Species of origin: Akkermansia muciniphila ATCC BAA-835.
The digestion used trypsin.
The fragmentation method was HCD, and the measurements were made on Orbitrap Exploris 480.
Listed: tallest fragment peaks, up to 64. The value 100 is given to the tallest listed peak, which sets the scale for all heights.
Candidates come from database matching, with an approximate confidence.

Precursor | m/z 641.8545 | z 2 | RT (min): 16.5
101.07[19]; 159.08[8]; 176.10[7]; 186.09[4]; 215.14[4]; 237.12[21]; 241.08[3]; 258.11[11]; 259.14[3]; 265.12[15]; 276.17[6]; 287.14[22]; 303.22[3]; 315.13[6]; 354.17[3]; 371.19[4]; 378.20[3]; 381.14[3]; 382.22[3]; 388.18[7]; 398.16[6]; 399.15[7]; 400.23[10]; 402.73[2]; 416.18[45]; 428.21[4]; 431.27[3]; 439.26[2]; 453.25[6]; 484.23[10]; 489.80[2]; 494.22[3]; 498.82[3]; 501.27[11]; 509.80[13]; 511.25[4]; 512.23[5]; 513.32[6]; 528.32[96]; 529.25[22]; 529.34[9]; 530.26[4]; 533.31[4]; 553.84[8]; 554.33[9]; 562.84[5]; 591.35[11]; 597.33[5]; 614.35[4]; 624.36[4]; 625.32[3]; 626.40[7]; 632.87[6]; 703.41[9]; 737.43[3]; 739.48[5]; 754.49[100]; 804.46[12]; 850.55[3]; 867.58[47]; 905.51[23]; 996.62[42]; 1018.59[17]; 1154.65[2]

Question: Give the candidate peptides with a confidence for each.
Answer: TYLTTGIKETR (0.99)

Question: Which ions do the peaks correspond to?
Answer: {"276.17": "y2", "533.31": "y4", "703.41": "y6", "804.46": "y7", "402.73": "y7 2+", "905.51": "y8", "453.25": "y8 2+", "1018.59": "y9", "509.80": "y9 2+", "265.12": "b2", "378.20": "b3", "259.14": "y2-NH3", "388.18": "y3-NH3", "237.12": "a2"}
Further peaks fit a co-eluting peptide: TGQEIILPQRK [z=2] - b2 159.08, b3 287.14, y2 303.22, b4 416.18, y3 431.27, y4 528.32, y6 754.49, y7 867.58, y8 996.62